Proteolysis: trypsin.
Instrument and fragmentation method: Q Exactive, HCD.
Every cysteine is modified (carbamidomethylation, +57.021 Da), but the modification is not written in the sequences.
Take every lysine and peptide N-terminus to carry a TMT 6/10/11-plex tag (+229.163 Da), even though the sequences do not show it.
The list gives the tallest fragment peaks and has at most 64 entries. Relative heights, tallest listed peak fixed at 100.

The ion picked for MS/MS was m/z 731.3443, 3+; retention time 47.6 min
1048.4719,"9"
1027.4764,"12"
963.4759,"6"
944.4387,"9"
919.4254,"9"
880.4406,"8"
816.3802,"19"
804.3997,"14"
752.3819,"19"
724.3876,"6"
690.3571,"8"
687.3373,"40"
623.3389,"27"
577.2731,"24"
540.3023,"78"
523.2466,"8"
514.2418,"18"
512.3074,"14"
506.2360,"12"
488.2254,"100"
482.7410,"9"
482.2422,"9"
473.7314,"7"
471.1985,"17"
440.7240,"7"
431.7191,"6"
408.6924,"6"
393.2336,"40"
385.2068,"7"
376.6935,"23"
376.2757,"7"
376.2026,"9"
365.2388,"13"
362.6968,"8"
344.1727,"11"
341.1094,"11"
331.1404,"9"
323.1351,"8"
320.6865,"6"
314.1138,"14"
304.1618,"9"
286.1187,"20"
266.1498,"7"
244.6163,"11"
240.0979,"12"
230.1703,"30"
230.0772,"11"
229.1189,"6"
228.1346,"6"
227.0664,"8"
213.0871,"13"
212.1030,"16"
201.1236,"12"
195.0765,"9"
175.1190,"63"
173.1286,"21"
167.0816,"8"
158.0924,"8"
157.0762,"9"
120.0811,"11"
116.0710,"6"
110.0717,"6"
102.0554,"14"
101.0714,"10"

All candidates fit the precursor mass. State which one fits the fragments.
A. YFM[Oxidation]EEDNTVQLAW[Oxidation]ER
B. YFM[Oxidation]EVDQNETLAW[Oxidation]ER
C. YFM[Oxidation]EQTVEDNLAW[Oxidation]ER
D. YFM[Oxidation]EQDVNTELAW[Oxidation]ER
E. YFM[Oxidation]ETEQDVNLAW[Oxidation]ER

Answer: C

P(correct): 90%
Peak assignments:
- 101.0714: immonium Q
- 102.0554: immonium E
- 120.0811: immonium F
- 158.0924: y1-17
- 173.1286: TV-28 internal
- 175.1190: y1
- 201.1236: TV internal
- 228.1346: NL internal
- 229.1189: VE internal
- 230.0772: DN internal
- 230.1703: tag ion
- 244.6163: y3-18^2+
- 304.1618: y2
- 365.2388: a1
- 393.2336: b1
- 488.2254: y3-18
- 506.2360: y3
- 512.3074: a2
- 540.3023: b2
- 577.2731: y4
- 623.3389: b3-64
- 687.3373: b3
- 690.3571: y5
- 752.3819: b4-64
- 804.3997: y6
- 816.3802: b4
- 880.4406: b5-64
- 919.4254: y7
- 944.4387: b5
- 1027.4764: b6-18
- 1048.4719: y8